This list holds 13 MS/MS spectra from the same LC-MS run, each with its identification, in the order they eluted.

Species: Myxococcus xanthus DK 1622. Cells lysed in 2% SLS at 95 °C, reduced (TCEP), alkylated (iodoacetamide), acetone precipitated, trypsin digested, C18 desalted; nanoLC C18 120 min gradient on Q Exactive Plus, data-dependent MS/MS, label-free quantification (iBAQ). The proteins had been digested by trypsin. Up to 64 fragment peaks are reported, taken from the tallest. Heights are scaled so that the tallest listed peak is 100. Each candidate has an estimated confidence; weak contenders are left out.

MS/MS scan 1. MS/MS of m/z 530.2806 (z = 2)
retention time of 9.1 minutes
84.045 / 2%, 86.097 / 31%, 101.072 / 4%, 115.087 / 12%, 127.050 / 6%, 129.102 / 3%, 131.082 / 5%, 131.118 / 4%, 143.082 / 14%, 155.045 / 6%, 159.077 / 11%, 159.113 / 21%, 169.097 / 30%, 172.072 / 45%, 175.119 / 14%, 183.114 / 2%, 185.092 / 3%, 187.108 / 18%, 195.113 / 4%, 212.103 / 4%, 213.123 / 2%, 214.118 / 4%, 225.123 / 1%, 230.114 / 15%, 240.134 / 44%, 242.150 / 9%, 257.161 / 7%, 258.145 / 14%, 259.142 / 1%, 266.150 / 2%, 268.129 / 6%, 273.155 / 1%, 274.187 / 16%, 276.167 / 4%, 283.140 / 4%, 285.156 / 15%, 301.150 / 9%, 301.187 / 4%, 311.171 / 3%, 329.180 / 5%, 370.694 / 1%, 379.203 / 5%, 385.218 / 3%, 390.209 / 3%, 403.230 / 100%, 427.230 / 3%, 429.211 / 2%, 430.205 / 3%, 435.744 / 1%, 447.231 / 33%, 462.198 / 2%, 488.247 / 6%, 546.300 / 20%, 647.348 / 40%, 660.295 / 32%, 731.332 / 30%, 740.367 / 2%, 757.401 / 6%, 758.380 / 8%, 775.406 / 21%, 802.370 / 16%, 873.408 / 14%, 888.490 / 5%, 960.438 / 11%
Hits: {"GNLQTVGNTR": 0.99}
Peak identities: 175.119 is y1, 276.167 is y2, 390.209 is y3, 447.231 is y4, 546.300 is y5, 647.348 is y6, 775.406 is y7, 888.490 is y8, 172.072 is b2, 285.156 is b3, 259.142 is y2-NH3, 430.205 is y4-NH3, 757.401 is y7-H2O, 758.380 is y7-NH3, 379.203 is y7-H2O++, 435.744 is y8-H2O++, 155.045 is b2-NH3, 268.129 is b3-NH3, 257.161 is a3, 240.134 is internal TVG-H2O, 258.145 is internal TVG, 311.171 is internal QTV-H2O, 329.180 is internal QTV, 84.045 is Imm-Q-NH3, 86.097 is Imm-L/I, 101.072 is Imm-Q

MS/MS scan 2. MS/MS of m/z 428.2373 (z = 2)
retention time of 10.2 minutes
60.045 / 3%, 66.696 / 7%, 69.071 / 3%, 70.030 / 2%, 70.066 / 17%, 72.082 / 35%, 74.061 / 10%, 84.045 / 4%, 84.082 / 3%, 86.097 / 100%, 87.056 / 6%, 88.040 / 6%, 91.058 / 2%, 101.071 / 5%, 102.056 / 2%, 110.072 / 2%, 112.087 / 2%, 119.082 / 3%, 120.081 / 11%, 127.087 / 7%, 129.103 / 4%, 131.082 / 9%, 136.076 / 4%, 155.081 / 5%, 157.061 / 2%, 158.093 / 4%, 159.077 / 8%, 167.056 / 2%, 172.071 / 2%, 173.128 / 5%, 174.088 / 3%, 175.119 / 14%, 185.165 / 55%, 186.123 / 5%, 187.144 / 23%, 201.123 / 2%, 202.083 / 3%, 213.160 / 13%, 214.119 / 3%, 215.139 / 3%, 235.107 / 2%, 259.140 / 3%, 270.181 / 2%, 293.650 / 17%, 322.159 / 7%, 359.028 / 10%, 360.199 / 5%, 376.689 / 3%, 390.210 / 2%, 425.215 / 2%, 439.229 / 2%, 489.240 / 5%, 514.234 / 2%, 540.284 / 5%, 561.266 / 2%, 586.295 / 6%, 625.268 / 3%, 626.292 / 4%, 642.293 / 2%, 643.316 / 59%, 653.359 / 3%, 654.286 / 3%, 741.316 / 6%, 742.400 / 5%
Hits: {"LVGPENAR": 0.99}
Peak identities: 175.119 is y1, 360.199 is y3, 489.240 is y4, 586.295 is y5, 293.650 is y5++, 643.316 is y6, 322.159 is y6++, 213.160 is b2, 270.181 is b3, 158.093 is y1-NH3, 626.292 is y6-NH3, 185.165 is a2, 127.087 is internal GP-CO, 155.081 is internal GP, 70.066 is Imm-P, 72.082 is Imm-V, 84.045 is Imm-E-H2O, 86.097 is Imm-L/I, 87.056 is Imm-N, 102.056 is Imm-E, 112.087 is Imm-R-NH3

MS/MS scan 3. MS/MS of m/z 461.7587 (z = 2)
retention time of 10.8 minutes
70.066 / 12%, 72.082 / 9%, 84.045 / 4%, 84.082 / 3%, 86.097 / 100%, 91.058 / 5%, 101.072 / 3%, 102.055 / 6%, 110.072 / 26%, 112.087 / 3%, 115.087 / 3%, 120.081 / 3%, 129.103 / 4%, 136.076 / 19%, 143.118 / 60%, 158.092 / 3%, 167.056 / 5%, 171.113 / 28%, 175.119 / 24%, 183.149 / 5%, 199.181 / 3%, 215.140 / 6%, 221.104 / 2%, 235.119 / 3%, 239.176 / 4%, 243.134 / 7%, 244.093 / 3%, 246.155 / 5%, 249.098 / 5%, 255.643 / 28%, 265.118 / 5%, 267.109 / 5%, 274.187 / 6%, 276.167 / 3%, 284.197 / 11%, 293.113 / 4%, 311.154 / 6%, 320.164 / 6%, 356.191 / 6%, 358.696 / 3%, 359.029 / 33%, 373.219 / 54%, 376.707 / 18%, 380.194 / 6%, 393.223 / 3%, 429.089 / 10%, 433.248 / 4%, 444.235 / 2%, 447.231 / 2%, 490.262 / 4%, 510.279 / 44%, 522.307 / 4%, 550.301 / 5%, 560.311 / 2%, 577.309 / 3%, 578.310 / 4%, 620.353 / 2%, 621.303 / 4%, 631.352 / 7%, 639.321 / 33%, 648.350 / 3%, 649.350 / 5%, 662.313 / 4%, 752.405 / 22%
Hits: {"GLLEHPTR": 0.99}
Peak identities: 175.119 is y1, 276.167 is y2, 373.219 is y3, 510.279 is y4, 255.643 is y4++, 639.321 is y5, 320.164 is y5++, 752.405 is y6, 376.707 is y6++, 433.248 is y7++, 171.113 is b2, 284.197 is b3, 550.301 is b5, 158.092 is y1-NH3, 356.191 is y3-NH3, 143.118 is a2, 522.307 is a5, 215.140 is internal LE-CO, 235.119 is internal HP, 243.134 is internal LE, 249.098 is internal EH-H2O, 267.109 is internal EH, 380.194 is internal LEH, 70.066 is Imm-P, 84.045 is Imm-E-H2O, 86.097 is Imm-L/I, 102.055 is Imm-E, 110.072 is Imm-H, 112.087 is Imm-R-NH3

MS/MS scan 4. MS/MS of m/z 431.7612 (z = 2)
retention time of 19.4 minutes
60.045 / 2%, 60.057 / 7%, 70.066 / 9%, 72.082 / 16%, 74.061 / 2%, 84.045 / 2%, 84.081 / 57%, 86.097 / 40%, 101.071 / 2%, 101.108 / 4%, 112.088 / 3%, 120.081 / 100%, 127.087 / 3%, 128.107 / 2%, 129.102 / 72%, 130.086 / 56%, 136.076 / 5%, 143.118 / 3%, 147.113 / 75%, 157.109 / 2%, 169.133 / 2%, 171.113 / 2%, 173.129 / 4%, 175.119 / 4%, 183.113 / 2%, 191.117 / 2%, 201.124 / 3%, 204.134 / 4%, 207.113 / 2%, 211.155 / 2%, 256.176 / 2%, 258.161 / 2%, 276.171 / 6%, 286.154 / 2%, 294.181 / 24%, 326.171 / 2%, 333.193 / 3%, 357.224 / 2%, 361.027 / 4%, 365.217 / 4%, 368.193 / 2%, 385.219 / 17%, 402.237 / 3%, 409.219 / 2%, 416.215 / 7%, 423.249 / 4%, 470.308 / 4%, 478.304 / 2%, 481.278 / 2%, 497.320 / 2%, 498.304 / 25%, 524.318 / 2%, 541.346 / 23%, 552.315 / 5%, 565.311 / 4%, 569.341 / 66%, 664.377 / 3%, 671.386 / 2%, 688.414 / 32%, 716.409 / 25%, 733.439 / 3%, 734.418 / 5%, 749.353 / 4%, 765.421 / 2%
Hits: {"RVEIAFK": 0.99}
Peak identities: 147.113 is y1, 294.181 is y2, 365.217 is y3, 478.304 is y4, 256.176 is b2, 385.219 is b3, 498.304 is b4, 569.341 is b5, 716.409 is b6, 129.102 is y1-H2O, 130.086 is y1-NH3, 368.193 is b3-NH3, 481.278 is b4-NH3, 552.315 is b5-NH3, 276.171 is b5-H2O++, 357.224 is a3, 470.308 is a4, 541.346 is a5, 688.414 is a6, 423.249 is parent-NH3++, 72.082 is Imm-V, 84.045 is Imm-E-H2O, 84.081 is Imm-K-NH3, 86.097 is Imm-L/I, 101.108 is Imm-K, 112.088 is Imm-R-NH3, 120.081 is Imm-F

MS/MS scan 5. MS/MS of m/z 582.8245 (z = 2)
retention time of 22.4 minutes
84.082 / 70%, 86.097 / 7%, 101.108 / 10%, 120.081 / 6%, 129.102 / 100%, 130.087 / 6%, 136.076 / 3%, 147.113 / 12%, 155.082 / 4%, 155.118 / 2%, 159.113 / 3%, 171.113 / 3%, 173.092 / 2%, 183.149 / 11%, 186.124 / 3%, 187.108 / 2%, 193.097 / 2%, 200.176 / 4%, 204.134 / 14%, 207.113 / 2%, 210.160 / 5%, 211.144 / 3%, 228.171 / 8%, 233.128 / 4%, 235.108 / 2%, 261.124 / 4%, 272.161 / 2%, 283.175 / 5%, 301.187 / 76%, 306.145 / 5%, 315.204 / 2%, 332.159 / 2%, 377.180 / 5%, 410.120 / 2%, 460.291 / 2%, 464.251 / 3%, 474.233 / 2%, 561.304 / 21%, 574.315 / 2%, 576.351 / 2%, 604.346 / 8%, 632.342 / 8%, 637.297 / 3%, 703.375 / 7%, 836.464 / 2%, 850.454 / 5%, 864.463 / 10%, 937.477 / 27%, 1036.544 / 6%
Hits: {"KVSFAAPYPGK": 0.99}
Peak identities: 147.113 is y1, 204.134 is y2, 301.187 is y3, 464.251 is y4, 561.304 is y5, 632.342 is y6, 703.375 is y7, 850.454 is y8, 937.477 is y9, 1036.544 is y10, 228.171 is b2, 315.204 is b3, 604.346 is b6, 864.463 is b8, 129.102 is y1-H2O, 130.087 is y1-NH3, 186.124 is y2-H2O, 187.108 is y2-NH3, 283.175 is y3-H2O, 210.160 is b2-H2O, 211.144 is b2-NH3, 101.108 is a1, 200.176 is a2, 576.351 is a6, 836.464 is a8, 574.315 is parent-NH3++, 155.082 is internal PG, 207.113 is internal SF-CO, 233.128 is internal PY-CO, 235.108 is internal SF, 261.124 is internal PY, 306.145 is internal SFA, 332.159 is internal APY, 377.180 is internal SFAA, 84.082 is Imm-K-NH3, 120.081 is Imm-F, 136.076 is Imm-Y

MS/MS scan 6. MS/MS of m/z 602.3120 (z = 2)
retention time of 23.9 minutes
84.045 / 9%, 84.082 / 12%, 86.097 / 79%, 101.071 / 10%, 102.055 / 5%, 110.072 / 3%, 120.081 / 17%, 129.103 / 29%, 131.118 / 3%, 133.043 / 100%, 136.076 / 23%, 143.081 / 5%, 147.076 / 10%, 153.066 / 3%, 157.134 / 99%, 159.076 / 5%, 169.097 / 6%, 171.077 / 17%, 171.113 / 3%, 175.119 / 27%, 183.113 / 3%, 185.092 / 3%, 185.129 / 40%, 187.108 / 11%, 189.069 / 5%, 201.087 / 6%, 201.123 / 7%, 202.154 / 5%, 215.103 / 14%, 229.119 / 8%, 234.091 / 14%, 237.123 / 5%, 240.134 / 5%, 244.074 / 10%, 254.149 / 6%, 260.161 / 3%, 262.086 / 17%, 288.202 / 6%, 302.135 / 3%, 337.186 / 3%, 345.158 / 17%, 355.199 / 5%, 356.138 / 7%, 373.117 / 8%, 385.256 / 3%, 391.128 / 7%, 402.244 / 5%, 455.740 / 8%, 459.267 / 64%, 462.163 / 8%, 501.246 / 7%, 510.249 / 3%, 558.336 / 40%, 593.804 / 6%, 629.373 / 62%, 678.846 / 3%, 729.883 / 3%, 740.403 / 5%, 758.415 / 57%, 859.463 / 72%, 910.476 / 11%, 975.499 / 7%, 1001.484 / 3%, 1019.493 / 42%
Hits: {"ALC(cam)TEAVGNIR": 0.99}
Peak identities: 175.119 is y1, 288.202 is y2, 402.244 is y3, 459.267 is y4, 558.336 is y5, 629.373 is y6, 758.415 is y7, 859.463 is y8, 1019.493 is y9, 510.249 is y9++, 185.129 is b2, 345.158 is b3, 740.403 is y7-H2O, 1001.484 is y9-H2O, 501.246 is y9-H2O++, 157.134 is a2, 171.113 is internal AV, 201.087 is internal EA, 234.091 is internal C(cam)T-CO, 244.074 is internal C(cam)T-H2O, 262.086 is internal C(cam)T, 302.135 is internal TEA, 373.117 is internal C(cam)TE-H2O, 391.128 is internal C(cam)TE, 462.163 is internal C(cam)TEA, 84.045 is Imm-E-H2O, 86.097 is Imm-L/I, 102.055 is Imm-E, 133.043 is Imm-C(cam)

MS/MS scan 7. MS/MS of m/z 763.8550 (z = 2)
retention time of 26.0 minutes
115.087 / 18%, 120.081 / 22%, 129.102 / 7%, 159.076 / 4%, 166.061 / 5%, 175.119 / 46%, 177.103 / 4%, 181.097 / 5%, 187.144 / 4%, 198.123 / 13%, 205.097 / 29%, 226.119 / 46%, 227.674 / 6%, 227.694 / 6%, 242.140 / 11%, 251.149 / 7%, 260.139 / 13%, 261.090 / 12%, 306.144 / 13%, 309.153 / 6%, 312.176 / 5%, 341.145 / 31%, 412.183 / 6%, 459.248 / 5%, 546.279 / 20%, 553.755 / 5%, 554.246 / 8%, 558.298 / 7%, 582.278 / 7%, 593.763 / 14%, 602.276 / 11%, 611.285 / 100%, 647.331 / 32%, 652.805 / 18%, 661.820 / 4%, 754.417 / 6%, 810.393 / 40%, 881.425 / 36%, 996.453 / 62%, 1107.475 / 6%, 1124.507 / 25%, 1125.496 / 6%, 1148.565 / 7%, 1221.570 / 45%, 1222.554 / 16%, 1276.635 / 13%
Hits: {"FGTPQDAYTSFHR": 0.99}
Peak identities: 175.119 is y1, 312.176 is y2, 459.248 is y3, 546.279 is y4, 647.331 is y5, 810.393 is y6, 881.425 is y7, 996.453 is y8, 1124.507 is y9, 1221.570 is y10, 611.285 is y10++, 661.820 is y11++, 205.097 is b2, 306.144 is b3, 1107.475 is y9-NH3, 553.755 is y9-H2O++, 554.246 is y9-NH3++, 602.276 is y10-H2O++, 652.805 is y11-H2O++, 177.103 is a2, 159.076 is internal GT, 198.123 is internal PQ-CO, 226.119 is internal PQ, 341.145 is internal PQD, 412.183 is internal PQDA, 120.081 is Imm-F

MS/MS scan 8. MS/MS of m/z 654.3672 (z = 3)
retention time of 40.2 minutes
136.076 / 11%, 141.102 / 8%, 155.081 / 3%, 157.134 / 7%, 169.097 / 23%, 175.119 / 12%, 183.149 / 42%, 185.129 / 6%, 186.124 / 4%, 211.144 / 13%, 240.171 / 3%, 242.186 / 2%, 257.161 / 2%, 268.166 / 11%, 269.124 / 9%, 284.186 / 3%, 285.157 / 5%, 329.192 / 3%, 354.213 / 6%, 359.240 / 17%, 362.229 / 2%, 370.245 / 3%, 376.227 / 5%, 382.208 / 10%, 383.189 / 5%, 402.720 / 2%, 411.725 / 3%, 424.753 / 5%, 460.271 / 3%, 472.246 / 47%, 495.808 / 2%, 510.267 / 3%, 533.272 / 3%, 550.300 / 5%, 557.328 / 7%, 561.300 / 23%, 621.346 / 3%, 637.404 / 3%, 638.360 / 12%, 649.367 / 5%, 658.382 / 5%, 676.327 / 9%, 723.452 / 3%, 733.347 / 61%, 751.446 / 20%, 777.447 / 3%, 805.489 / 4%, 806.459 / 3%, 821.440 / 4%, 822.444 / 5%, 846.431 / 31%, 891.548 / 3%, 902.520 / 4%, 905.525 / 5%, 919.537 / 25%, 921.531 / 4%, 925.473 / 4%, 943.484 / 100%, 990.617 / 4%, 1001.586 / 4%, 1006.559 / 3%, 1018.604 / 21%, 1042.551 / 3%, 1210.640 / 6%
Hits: {"LKGAPGNLPAVPLGDSDALR": 0.99}
Peak identities: 175.119 is y1, 359.240 is y3, 561.300 is y5, 676.327 is y6, 733.347 is y7, 846.431 is y8, 943.484 is y9, 472.246 is y9++, 1042.551 is y10, 1210.640 is y12, 242.186 is b2, 370.245 is b4, 638.360 is b7, 751.446 is b8, 376.227 is b8++, 424.753 is b9++, 919.537 is b10, 460.271 is b10++, 1018.604 is b11, 925.473 is y9-H2O, 141.102 is b3-H2O++, 1001.586 is b11-NH3, 723.452 is a8, 155.081 is internal PG, 157.134 is internal AL-CO, 169.097 is internal AP, 183.149 is internal LP-CO, 185.129 is internal AL, 186.124 is internal KG, 211.144 is internal LP, 257.161 is internal KGA, 268.166 is internal PAV, 269.124 is internal PGN, 285.157 is internal GNL, 354.213 is internal KGAP, 382.208 is internal PGNL, 383.189 is internal PLGD, 550.300 is internal PGNLPA

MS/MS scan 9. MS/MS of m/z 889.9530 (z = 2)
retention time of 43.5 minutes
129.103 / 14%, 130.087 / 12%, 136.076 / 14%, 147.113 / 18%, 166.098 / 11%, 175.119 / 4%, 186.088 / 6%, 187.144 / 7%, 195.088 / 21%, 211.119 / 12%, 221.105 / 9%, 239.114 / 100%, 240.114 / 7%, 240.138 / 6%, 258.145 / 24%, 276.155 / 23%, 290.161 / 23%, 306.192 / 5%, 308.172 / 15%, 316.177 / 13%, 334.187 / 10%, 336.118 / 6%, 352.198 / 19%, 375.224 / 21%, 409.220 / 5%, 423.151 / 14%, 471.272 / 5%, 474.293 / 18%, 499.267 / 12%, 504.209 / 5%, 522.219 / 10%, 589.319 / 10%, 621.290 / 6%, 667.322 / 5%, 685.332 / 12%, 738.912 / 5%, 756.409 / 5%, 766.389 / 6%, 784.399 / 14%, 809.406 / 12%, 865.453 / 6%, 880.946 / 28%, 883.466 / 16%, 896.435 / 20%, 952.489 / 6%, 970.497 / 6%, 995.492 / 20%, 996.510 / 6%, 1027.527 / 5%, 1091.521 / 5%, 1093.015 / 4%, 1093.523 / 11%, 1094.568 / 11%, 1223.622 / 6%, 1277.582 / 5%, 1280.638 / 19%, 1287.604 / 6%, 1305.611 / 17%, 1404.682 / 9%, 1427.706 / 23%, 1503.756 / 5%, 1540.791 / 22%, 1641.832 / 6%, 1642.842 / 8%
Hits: {"HTIFGEVVSGYDVVEK": 0.99}
Peak identities: 147.113 is y1, 276.155 is y2, 375.224 is y3, 474.293 is y4, 589.319 is y5, 809.406 is y7, 896.435 is y8, 1094.568 is y10, 1223.622 is y11, 1280.638 is y12, 1427.706 is y13, 1540.791 is y14, 1641.832 is y15, 239.114 is b2, 352.198 is b3, 499.267 is b4, 685.332 is b6, 784.399 is b7, 883.466 is b8, 970.497 is b9, 1027.527 is b10, 1305.611 is b12, 1404.682 is b13, 1503.756 is b14, 129.103 is y1-H2O, 130.087 is y1-NH3, 258.145 is y2-H2O, 221.105 is b2-H2O, 334.187 is b3-H2O, 667.322 is b6-H2O, 766.389 is b7-H2O, 865.453 is b8-H2O, 952.489 is b9-H2O, 1287.604 is b12-H2O, 211.119 is a2, 471.272 is a4, 756.409 is a7, 880.946 is parent-H2O++, 336.118 is internal GYD, 423.151 is internal SGYD, 136.076 is Imm-Y, 1642.842 is y15 M+1

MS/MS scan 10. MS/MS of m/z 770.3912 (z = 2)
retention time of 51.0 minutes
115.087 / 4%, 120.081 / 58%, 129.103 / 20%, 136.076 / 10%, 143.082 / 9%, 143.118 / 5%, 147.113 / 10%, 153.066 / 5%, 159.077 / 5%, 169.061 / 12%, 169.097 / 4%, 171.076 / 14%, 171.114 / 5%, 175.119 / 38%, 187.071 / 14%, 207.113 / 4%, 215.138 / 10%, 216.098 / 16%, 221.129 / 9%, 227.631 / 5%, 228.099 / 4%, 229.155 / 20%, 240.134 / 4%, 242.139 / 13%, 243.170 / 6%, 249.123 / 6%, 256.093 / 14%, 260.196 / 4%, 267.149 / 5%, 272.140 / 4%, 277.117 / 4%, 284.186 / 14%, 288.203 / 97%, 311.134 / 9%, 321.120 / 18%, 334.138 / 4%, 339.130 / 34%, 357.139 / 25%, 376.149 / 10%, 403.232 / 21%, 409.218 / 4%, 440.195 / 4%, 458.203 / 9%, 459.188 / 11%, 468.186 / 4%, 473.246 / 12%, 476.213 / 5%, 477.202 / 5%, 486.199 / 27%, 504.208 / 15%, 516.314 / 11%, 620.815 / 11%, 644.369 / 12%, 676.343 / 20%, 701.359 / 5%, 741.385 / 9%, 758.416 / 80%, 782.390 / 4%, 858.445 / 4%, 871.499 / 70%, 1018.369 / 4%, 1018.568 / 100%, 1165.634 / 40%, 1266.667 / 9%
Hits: {"EGSTFFINQIDIR": 0.99}
Peak identities: 175.119 is y1, 288.203 is y2, 403.232 is y3, 516.314 is y4, 644.369 is y5, 758.416 is y6, 871.499 is y7, 1018.568 is y8, 1165.634 is y9, 187.071 is b2, 741.385 is y6-NH3, 169.061 is b2-H2O, 256.093 is b3-H2O, 357.139 is b4-H2O, 504.208 is b5-H2O, 159.077 is a2, 221.129 is internal TF-CO, 249.123 is internal TF, 120.081 is Imm-F

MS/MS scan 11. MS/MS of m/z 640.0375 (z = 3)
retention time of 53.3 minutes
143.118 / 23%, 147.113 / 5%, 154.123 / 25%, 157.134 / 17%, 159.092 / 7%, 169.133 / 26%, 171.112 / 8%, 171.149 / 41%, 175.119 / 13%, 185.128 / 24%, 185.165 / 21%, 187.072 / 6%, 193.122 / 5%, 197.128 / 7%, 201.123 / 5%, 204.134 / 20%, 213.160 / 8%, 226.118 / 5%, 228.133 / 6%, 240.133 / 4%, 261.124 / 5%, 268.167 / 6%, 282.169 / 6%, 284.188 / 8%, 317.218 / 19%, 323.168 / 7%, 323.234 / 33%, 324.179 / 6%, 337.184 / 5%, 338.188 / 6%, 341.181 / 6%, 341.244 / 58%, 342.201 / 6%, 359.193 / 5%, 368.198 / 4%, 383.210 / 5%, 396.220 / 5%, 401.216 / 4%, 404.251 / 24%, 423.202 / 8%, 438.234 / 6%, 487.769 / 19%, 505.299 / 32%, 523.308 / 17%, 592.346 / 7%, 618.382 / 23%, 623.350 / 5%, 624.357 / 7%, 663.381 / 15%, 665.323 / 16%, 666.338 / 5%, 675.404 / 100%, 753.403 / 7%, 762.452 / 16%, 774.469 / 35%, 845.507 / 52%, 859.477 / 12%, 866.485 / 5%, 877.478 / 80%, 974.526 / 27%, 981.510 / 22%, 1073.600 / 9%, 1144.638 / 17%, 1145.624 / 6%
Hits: {"LVELHAVDPVAVGLTSLGK": 0.99}
Peak identities: 147.113 is y1, 204.134 is y2, 317.218 is y3, 404.251 is y4, 505.299 is y5, 618.382 is y6, 675.404 is y7, 774.469 is y8, 845.507 is y9, 213.160 is b2, 342.201 is b3, 592.346 is b5, 663.381 is b6, 762.452 is b7, 877.478 is b8, 974.526 is b9, 487.769 is b9++, 1073.600 is b10, 1144.638 is b11, 185.165 is a2, 143.118 is internal AV-CO, 169.133 is internal PV-CO, 171.112 is internal AV, 197.128 is internal PV, 201.123 is internal SL, 228.133 is internal AVG, 268.167 is internal PVA, 359.193 is internal GLTS, 423.202 is internal HAVD

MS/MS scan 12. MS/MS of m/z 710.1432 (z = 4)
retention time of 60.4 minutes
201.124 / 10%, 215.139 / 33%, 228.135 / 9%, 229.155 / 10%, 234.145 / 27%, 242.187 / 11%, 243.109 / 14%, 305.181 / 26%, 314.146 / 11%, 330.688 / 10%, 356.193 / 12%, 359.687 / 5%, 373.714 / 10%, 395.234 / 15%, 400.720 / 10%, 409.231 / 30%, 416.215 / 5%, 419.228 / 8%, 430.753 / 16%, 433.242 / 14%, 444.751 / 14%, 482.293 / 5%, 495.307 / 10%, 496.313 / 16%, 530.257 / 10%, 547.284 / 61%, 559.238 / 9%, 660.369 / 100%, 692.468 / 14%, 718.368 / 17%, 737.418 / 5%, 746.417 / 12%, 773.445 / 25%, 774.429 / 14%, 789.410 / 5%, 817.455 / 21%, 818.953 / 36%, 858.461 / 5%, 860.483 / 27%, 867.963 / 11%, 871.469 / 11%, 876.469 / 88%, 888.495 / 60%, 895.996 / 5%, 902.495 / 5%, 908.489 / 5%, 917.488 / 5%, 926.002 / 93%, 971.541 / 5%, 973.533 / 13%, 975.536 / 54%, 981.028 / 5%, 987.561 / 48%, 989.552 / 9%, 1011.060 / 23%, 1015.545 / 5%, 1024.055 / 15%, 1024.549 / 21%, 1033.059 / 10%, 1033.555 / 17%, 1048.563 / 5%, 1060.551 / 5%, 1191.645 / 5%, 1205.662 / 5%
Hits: {"IKYVQNAAVVDYVRGISTSILNQASK": 0.99}
Peak identities: 234.145 is y2, 305.181 is y3, 433.242 is y4, 547.284 is y5, 660.369 is y6, 330.688 is y6++, 773.445 is y7, 860.483 is y8, 1048.563 is y10, 737.418 is y14++, 818.953 is y15++, 876.469 is y16++, 926.002 is y17++, 975.536 is y18++, 1011.060 is y19++, 242.187 is b2, 746.417 is b6, 373.714 is b6++, 817.455 is b7, 409.231 is b7++, 888.495 is b8, 444.751 is b8++, 987.561 is b9, 1033.059 is b19++, 416.215 is y4-NH3, 530.257 is y5-NH3, 867.963 is y16-NH3++, 917.488 is y17-NH3++, 400.720 is b7-NH3++, 871.469 is b8-NH3, 981.028 is b18-NH3++, 1024.055 is b19-H2O++, 1024.549 is b19-NH3++, 201.124 is internal IS, 228.135 is internal VQ, 243.109 is internal QN, 314.146 is internal QNA, 356.193 is internal LNQ, 1033.555 is b19++ M+1

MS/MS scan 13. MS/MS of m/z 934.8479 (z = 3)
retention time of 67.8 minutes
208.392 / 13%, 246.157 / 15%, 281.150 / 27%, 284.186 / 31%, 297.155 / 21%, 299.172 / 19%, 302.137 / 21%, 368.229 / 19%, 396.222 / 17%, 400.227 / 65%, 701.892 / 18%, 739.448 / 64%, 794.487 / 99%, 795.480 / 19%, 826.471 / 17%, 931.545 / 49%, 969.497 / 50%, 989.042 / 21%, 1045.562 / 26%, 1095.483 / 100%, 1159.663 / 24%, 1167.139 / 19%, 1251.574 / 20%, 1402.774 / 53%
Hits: {"AVQTAELLAEAFGVSGVEVHPALLPQR": 0.90}
Peak identities: 794.487 is y7, 931.545 is y8, 1159.663 is y10, 1402.774 is y13, 701.892 is y13++, 989.042 is y19++, 1045.562 is y20++, 299.172 is b3, 400.227 is b4, 826.471 is b8, 302.137 is internal TAE